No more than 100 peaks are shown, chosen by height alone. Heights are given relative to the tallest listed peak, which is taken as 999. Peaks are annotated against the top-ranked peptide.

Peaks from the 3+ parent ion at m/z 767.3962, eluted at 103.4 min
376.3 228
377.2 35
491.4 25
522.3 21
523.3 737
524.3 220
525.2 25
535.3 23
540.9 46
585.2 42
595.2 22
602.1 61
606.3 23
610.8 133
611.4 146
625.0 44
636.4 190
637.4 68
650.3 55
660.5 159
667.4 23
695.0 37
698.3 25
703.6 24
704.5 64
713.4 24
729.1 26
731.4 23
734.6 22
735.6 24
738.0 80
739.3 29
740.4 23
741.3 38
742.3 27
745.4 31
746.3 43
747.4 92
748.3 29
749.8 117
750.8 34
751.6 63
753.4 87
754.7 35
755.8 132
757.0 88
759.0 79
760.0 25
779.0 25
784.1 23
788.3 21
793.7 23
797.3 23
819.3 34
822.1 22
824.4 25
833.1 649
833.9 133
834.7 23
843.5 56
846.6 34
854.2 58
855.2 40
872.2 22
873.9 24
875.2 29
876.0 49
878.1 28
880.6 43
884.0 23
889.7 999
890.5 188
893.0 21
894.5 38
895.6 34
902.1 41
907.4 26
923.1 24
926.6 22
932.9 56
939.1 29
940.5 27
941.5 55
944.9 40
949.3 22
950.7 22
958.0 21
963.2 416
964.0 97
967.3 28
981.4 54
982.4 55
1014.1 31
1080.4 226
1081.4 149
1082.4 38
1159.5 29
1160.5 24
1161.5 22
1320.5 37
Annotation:
| m/z | ion |
|---|---|
| 376.3 | y1 +K[+229.1629] |
| 523.3 | y2 +F |
| 636.4 | y3 +I |
| 894.5 | y5 +EE |
| 610.8 | y9++ |
| 1080.4 | b9 |
| 833.1 | b15++ |
| 889.7 | b16++ +I |
| 963.2 | b17++ +F |
| 747.4 | y4-H2O |
| 660.5 | y10++ or b12++ |
| 377.2 | y1 isotope |
| 524.3 | y2 isotope |
| 637.4 | y3 isotope |
| 748.3 | y4-H2O isotope |
| 1081.4 | b9 isotope |
Proposed peptide: STHEFLHEVPAASEEIFK[+229.1629]
Estimated confidence: 99%
Mods: a TMT 6/10/11-plex tag on K18
Molecular formula: C102[13C]4H159N24[15N]O32
Bonds covered: 5 of 17
From protein: Vacuolar protein sorting-associated protein 16 homolog (VPS16, Q9H269)
Measured neutral mass: 2299.167 Da
Stretches of unproven order: S1-V9, P10-S13

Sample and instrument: The sample was prepared from Homo sapiens. Digestion: trypsin. Data were collected with CID fragmentation on Orbitrap Fusion. MS2 resolution: low (0.5 m/z tolerance).